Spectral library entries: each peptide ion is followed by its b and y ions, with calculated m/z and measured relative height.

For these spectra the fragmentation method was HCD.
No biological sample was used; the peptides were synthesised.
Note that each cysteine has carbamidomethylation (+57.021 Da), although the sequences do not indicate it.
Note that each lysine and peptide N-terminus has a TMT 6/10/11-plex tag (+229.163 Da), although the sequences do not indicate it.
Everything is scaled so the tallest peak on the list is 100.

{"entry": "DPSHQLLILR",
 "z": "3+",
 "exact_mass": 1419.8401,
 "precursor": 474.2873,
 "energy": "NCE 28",
 "moz": [175.119, 257.689, 288.203, 333.674, 345.197, 378.261, 397.703, 401.287, 442.250, 446.790, 454.245, 490.306, 510.787, 514.371, 529.282, 538.832, 567.329, 627.455, 666.341, 755.514, 892.573, 979.605],
 "height": [13, 1, 10, 30, 74, 2, 100, 20, 2, 22, 34, 5, 15, 54, 47, 42, 4, 69, 29, 45, 2, 1],
 "assignment": ["y_1", "y_4^2", "y_2", "b_4^2", "b_1", "y_6^2", "b_5^2", "y_3", "b_2", "y_7^2", "b_6^2", "y_8^2", "b_7^2", "y_4", "b_3", "y_9^2", "b_8^2", "y_5", "b_4", "y_6", "y_7", "y_8"]}

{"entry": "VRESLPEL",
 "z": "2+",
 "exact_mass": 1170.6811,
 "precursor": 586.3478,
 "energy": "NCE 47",
 "moz": [132.102, 261.145, 351.211, 358.197, 407.753, 456.279, 485.340, 520.801, 614.382, 701.414, 814.498],
 "height": [22, 11, 100, 29, 21, 13, 8, 5, 50, 59, 18],
 "assignment": ["y_1", "y_2", "b_4^2", "y_3", "b_5^2", "b_6^2", "b_2", "b_7^2", "b_3", "b_4", "b_5"]}

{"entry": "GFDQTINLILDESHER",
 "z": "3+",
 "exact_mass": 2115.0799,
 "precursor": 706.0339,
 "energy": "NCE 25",
 "moz": [175.119, 304.162, 386.665, 441.220, 443.207, 499.749, 528.253, 549.287, 556.291, 613.312, 657.295, 669.854, 677.346, 772.322, 778.393, 885.406, 891.477, 971.491, 998.490, 1005.520, 1111.574, 1118.604, 1225.617, 1231.688],
 "height": [5, 5, 5, 5, 14, 14, 11, 8, 8, 14, 16, 5, 19, 51, 51, 100, 24, 5, 49, 38, 11, 24, 27, 5],
 "assignment": ["y_1", "y_2", "y_6^2", "y_3", "y_7^2", "y_8^2", "y_4", "b_3", "y_9^2", "y_10^2", "y_5", "y_11^2", "b_4", "y_6", "b_5", "y_7", "b_6", "b_15^2", "y_8", "b_7", "y_9", "b_8", "y_10", "b_9"]}

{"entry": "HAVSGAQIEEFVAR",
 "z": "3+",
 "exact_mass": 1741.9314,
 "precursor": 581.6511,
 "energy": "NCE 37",
 "moz": [175.119, 184.118, 219.637, 246.156, 246.650, 269.171, 312.687, 341.198, 345.224, 367.229, 376.716, 432.235, 438.266, 440.746, 492.293, 497.288, 537.335, 561.809, 621.336, 624.367, 681.388, 750.378, 752.425, 863.462, 880.484, 991.521, 1119.579, 1206.611],
 "height": [34, 5, 11, 23, 2, 19, 21, 100, 18, 51, 40, 3, 73, 36, 40, 4, 46, 1, 47, 15, 31, 76, 40, 39, 24, 7, 2, 3],
 "assignment": ["y_1", "b_1^2", "b_2^2", "y_2", "y_4^2", "b_3^2", "b_4^2", "b_5^2", "y_3", "b_1", "b_6^2", "y_7^2", "b_2", "b_7^2", "y_4", "b_8^2", "b_3", "b_9^2", "y_5", "b_4", "b_5", "y_6", "b_6", "y_7", "b_7", "y_8", "y_10", "y_11"]}

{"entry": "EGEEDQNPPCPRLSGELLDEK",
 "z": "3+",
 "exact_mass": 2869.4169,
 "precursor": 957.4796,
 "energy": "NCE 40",
 "moz": [359.213, 376.276, 416.234, 505.318, 545.277, 620.345, 674.319, 733.429, 743.427, 789.346, 846.513, 871.969, 917.405, 920.495, 1012.963, 1031.448, 1041.546, 1069.505, 1119.609, 1183.560, 1232.694],
 "height": [37, 64, 15, 78, 39, 19, 26, 16, 12, 100, 13, 7, 40, 36, 11, 70, 14, 7, 13, 14, 12],
 "assignment": ["b_1", "y_1", "b_2", "y_2", "b_3", "y_3", "b_4", "y_4", "y_11^2", "b_5", "y_5", "y_13^2", "b_6", "y_14^2", "b_16^2", "b_7", "y_16^2", "b_17^2", "y_8", "b_19^2", "y_9"]}